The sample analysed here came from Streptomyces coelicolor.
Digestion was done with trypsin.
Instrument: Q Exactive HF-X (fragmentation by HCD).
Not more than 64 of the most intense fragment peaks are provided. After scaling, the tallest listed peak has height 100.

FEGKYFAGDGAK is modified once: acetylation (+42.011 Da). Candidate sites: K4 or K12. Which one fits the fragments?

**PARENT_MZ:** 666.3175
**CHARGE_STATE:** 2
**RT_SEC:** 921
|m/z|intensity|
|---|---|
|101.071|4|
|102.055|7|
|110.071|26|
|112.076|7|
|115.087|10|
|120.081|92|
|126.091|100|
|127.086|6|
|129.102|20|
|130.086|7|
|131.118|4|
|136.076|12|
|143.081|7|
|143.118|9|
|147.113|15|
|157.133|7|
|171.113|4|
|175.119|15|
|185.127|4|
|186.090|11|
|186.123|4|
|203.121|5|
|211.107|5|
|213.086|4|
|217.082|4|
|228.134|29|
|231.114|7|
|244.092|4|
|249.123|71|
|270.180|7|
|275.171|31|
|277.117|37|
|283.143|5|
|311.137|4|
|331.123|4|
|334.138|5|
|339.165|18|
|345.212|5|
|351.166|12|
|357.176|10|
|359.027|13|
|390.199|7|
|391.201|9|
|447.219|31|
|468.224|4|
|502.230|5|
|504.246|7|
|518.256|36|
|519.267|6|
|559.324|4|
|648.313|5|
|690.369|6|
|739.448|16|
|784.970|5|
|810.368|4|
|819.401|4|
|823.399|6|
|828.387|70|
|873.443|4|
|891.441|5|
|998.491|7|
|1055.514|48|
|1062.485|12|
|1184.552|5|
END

With the modification on K4 there is a fit to y3+ at 275.171, y6+ at 518.256 and y8+ at 828.387; with it on K12 there is not. The residue carrying it is K4: FEGK[+42.0106]YFAGDGAK.

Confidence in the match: secure, 99%
Labelled peaks: {"102.055": "immonium E", "120.081": "immonium F", "126.091": "immonium K(ac)-NH3", "129.102": "y1-H2O+", "130.086": "y1-NH3+", "136.076": "immonium Y", "143.118": "immonium K(ac)", "147.113": "y1+", "228.134": "int(GK[+42.0106])", "244.092": "int(AGD)", "249.123": "a2+", "275.171": "y3+", "277.117": "b2+", "283.143": "int(YF-CO)", "311.137": "int(YF)", "334.138": "b3+", "339.165": "int(EGK[+42.0106]-H2O)", "357.176": "int(EGK[+42.0106])", "390.199": "y4+", "447.219": "y5+", "504.246": "b4+", "518.256": "y6+", "828.387": "y8+", "998.491": "y9+", "1055.514": "y10+", "1184.552": "y11+"}